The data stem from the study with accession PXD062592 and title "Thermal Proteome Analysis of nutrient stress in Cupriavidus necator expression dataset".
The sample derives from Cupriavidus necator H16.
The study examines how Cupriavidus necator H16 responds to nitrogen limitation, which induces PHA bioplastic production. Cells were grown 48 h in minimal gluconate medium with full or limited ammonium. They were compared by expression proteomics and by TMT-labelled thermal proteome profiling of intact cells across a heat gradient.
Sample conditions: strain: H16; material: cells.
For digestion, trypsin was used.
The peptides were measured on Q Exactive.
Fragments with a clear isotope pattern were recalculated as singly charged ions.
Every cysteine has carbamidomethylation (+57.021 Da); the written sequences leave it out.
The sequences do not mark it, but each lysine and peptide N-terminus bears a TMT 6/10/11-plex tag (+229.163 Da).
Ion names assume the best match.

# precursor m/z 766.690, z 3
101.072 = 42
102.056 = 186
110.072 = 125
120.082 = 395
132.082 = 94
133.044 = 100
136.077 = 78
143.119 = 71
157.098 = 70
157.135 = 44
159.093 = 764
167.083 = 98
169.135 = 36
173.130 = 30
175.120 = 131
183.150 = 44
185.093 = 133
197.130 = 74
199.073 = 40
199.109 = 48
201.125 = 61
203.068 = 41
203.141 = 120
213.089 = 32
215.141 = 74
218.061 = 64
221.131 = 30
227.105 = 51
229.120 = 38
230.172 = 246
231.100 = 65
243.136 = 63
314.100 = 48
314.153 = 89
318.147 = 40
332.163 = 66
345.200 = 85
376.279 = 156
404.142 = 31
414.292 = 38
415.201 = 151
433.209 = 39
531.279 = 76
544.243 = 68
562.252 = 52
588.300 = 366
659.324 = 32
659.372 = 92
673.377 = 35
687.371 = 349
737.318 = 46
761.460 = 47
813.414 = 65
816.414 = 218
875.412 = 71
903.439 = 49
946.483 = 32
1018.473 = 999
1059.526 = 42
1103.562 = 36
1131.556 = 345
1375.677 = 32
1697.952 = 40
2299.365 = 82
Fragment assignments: 203.14 y2 +LA; 345.20 b1 +D; 531.28 b2 +W; 588.30 b3 +G; 687.37 b4 +V; 816.41 b5 +E; 903.44 b6 +S; 1018.47 b7 +D; 1131.56 b8 +L; 659.37 a4; 1103.56 a8; 157.10 internal GV; 167.08 internal PS-18; 185.09 internal PS; 201.13 internal VE-28; 203.07 internal SD; 213.09 internal TE-18; 215.14 internal EL-28; 218.06 internal GC; 229.12 internal VE; 231.10 internal TE; 243.14 internal EL; 314.15 internal PSF-18; 332.16 internal PSF; 404.14 internal WGC; 415.20 internal DLW; 433.21 internal PSFT; 562.25 internal PSFTE; 102.06 E immonium; 120.08 F immonium; 133.04 C(cam) immonium; 159.09 W immonium; 230.17 cleaved tag
Proposed peptides:
1. DWGVESDLWGCPSFTELA, probability 0.99
Formula: C101[13C]4H149N22[15N]O33S
Theoretical neutral mass: 2297.0513 Da
Backbone bonds with an ion: 9 of 17
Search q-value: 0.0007
From protein: Pyruvate dehydrogenase E1 component (pdhA, Q59097)
Organism: Cupriavidus necator
Observed mass: 2297.048 Da
Order taken from the database: W9-E16, L17-A18